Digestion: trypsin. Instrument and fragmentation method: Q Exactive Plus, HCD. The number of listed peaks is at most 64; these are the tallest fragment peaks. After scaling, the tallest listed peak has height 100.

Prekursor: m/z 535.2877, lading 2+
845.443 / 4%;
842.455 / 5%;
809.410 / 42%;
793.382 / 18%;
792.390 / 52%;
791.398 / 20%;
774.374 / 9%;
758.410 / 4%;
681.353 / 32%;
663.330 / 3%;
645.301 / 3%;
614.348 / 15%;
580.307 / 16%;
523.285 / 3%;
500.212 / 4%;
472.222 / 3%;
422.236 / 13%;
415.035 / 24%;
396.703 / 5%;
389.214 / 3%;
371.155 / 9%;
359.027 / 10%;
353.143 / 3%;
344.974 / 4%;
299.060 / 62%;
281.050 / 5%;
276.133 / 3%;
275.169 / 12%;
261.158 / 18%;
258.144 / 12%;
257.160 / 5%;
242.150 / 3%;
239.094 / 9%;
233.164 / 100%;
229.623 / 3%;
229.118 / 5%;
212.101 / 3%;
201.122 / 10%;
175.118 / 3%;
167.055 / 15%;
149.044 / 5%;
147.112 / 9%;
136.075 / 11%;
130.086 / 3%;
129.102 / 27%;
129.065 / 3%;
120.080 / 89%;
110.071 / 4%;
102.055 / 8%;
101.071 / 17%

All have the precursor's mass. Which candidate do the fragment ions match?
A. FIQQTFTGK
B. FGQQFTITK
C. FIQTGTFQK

C. Looking at matched b and y ions, we get 5 for A, 1 for B and 9 for C.

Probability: 0.99
Ions assigned: 101.071: imm. Q | 120.080: imm. F | 129.102: y1-H2O | 130.086: y1-NH3 | 147.112: y1 | 233.164: a2 | 242.150: internal-IQ | 257.160: y2-H2O | 258.144: y2-NH3 | 261.158: b2 | 275.169: y2 | 276.133: internal-FQ | 389.214: b3 | 422.236: y3 | 523.285: y4 | 580.307: y5 | 681.353: y6 | 791.398: y7-H2O | 792.390: y7-NH3 | 809.410: y7